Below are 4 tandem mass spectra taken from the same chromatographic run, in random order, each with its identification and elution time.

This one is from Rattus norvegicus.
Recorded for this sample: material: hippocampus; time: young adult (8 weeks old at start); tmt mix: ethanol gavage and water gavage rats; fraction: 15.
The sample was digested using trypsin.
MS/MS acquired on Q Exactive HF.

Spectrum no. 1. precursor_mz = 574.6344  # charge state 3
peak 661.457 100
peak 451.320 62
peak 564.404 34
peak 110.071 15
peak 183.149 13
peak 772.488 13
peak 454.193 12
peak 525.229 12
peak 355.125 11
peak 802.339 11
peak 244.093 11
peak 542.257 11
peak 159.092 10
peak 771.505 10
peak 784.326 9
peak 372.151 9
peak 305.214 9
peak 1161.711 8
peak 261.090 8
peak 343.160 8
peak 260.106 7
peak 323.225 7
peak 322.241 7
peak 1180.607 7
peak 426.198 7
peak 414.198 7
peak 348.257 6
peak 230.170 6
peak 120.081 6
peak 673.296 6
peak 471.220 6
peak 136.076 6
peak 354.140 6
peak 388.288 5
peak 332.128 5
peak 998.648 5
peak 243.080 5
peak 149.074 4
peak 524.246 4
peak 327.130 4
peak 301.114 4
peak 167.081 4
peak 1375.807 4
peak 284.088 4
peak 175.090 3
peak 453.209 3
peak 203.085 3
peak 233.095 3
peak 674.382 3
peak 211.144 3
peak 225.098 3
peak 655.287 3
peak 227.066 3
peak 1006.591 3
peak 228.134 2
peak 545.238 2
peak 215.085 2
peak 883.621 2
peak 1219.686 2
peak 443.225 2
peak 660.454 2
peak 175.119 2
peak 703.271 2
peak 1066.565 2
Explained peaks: {"AM-CO internal": 175.090, "PL-CO internal": 183.149, "AM internal": 203.085, "PL internal": 211.144, "b2-NH3": 227.066, "GAV internal": 228.134, "ME-CO internal": 233.095, "ME-H2O internal": 243.080, "b2": 244.093, "MQ internal": 260.106, "ME internal": 261.090, "b3-NH3": 284.088, "b3": 301.114, "cleaved tag": 305.214, "AME internal": 332.128, "DGAV internal": 343.160, "b4-H2O": 354.140, "b4-NH3": 355.125, "b4": 372.151, "a5": 443.225, "y1": 451.320, "b5-H2O": 453.209, "b5-NH3": 454.193, "b5": 471.220, "b6-H2O": 524.246, "b6-NH3": 525.229, "b6": 542.257, "y2": 564.404, "b7-H2O": 655.287, "y3": 661.457, "b7": 673.296, "y4-H2O": 771.505, "y4-NH3": 772.488, "b8-H2O": 784.326, "b8": 802.339}
Best hit: QDGAVAMEMQPLK(tmtpro) - almost certain, 99%
Retention time: 61.6 min

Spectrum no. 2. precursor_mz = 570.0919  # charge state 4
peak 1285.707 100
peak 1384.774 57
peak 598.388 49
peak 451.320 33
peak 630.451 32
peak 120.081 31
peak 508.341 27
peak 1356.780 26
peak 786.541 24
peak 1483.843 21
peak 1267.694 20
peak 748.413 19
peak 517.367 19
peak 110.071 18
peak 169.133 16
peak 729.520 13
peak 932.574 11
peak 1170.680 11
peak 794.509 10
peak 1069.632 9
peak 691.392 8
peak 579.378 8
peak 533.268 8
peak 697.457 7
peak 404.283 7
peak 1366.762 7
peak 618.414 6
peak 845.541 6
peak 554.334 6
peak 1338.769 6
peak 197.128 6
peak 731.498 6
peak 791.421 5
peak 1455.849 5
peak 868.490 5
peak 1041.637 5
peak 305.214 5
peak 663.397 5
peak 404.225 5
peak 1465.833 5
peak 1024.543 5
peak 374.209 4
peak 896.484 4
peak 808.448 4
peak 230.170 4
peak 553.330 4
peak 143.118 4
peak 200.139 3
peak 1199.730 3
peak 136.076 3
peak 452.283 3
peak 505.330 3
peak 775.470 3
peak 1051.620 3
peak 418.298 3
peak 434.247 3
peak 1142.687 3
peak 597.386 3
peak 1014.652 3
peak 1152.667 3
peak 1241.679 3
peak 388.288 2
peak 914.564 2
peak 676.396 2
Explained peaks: {"imm. H": 110.071, "imm. F": 120.081, "VP-CO internal": 169.133, "VP internal": 197.128, "cleaved tag": 305.214, "y1": 451.320, "b2": 505.330, "y7 2+": 554.334, "y2": 598.388, "b3": 618.414, "y3": 697.457, "b4": 731.498, "y4": 794.509, "b5": 845.541, "b6-H2O": 914.564, "b6": 932.574, "a7": 1041.637, "b7-H2O": 1051.620, "b7": 1069.632, "a8": 1142.687, "b8-H2O": 1152.667, "b8": 1170.680, "b9-H2O": 1267.694, "b9": 1285.707, "a10": 1356.780, "b10-H2O": 1366.762, "b10": 1384.774, "a11": 1455.849, "b11-H2O": 1465.833, "b11": 1483.843}
Best hit: (tmtpro)-SILLNSHTDVVPVFK(tmtpro) - almost certain, 99%
Retention time: 79.2 min

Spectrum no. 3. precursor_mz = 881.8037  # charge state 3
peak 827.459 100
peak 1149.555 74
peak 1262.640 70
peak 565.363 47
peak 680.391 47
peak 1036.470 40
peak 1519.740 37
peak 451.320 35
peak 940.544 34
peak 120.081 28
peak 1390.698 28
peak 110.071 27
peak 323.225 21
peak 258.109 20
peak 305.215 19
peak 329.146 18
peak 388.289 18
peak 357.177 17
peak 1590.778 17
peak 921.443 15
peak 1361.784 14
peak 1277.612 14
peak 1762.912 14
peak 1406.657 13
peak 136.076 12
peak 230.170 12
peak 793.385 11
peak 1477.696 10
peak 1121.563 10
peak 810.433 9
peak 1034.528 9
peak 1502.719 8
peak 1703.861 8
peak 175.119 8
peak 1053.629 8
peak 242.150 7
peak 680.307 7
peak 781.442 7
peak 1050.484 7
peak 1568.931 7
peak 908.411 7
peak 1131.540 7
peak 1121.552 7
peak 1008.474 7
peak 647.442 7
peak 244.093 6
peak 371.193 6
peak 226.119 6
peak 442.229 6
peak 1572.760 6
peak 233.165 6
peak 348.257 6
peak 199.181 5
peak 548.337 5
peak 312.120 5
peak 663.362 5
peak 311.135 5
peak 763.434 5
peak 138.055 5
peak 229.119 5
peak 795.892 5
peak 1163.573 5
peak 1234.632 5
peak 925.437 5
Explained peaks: {"imm. H": 110.071, "imm. F": 120.081, "b2": 229.119, "QL internal": 242.150, "DQ internal": 244.093, "QE internal": 258.109, "cleaved tag": 305.215, "QEA-H2O internal": 311.135, "QEA internal": 329.146, "b3": 357.177, "QLE internal": 371.193, "IQEA internal": 442.229, "y1": 451.320, "y2-NH3": 548.337, "y2": 565.363, "y3-NH3": 663.362, "y3": 680.391, "b14 2+": 795.892, "y4-NH3": 810.433, "y4": 827.459, "b8": 908.411, "y5": 940.544, "a9": 1008.474, "b9": 1036.470, "y6": 1053.629, "a10": 1121.563, "b10-H2O": 1131.540, "b10": 1149.555, "b11": 1262.640, "b12": 1390.698, "b13-NH3": 1502.719, "b13": 1519.740, "b14-H2O": 1572.760, "b14": 1590.778, "b15": 1703.861}
Best hit: IDQLEGDHQLIQEALIFDNK(tmtpro) - almost certain, 99%
Retention time: 84.6 min

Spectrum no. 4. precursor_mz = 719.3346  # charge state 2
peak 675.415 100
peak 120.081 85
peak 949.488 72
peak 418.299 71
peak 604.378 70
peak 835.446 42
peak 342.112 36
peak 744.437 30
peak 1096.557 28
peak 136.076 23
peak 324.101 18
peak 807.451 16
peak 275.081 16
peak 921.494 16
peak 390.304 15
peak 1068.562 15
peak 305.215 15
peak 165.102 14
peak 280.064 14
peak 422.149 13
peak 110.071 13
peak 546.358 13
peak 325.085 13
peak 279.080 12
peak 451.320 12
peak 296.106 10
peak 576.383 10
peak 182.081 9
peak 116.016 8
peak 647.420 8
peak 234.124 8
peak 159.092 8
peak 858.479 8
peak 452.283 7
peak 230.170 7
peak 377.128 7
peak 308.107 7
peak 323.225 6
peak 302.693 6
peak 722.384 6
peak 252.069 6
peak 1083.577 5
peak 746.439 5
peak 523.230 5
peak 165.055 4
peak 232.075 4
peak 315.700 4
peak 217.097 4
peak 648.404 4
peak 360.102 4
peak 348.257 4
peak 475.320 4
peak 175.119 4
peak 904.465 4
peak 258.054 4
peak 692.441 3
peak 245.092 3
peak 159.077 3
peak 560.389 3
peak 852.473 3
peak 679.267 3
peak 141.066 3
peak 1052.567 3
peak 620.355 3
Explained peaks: {"imm. F": 120.081, "imm. Y": 136.076, "imm. W": 159.092, "y1": 182.081, "AC(cam) internal": 232.075, "C(cam)N internal": 275.081, "cleaved tag": 305.215, "FC(cam) internal": 308.107, "y2-H2O": 324.101, "y2": 342.112, "a1": 390.304, "b1": 418.299, "C(cam)NF internal": 422.149, "a2": 576.383, "b2": 604.378, "a3": 647.420, "b3": 675.415, "a4": 807.451, "b4": 835.446, "a5": 921.494, "b5": 949.488, "a6": 1068.562, "b6": 1096.557}
Best hit: (tmtpro)-LWAC(cam)NFC(cam)Y - almost certain, 99%
Retention time: 94.5 min